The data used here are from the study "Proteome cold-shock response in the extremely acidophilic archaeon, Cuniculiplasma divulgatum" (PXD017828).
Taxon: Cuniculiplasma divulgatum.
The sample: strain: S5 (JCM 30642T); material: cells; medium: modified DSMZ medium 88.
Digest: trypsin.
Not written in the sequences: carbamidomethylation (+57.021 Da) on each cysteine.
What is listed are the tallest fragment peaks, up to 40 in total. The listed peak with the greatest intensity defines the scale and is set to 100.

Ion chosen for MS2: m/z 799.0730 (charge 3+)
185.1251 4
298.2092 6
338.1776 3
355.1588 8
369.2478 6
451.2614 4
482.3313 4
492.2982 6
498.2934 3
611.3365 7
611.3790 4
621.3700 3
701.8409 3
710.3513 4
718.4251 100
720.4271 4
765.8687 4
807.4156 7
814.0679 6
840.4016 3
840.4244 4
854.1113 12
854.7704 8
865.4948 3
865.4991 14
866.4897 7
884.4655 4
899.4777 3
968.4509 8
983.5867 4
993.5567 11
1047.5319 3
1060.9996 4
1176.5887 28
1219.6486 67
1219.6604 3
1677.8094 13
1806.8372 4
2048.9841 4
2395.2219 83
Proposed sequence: IALALEGSEYEPEQFPGLIYR
Reliability: confident
Chemical formula: C111H167N25O34
Source protein: TATA-box-binding protein (tbp, A0A1N5TCU6)
Residues: 27-47
Neutral mass: 2394.197 Da
Order taken from the database: I1-A2, G7-E9, P12-E13, G17-L18, Y20-R21
Matched peaks:
  185.1251 b2
  298.2092 b3
  338.1776 y2
  355.1588 int PEQ
  369.2478 b4
  451.2614 y3
  482.3313 b5
  611.3790 b6
  621.3700 y5
  718.4251 y6
  865.4948 y7
  884.4655 b9
  993.5567 y8
  1047.5319 b10
  1176.5887 b11
  1219.6486 y10
  1677.8094 b15
  2395.2219 prec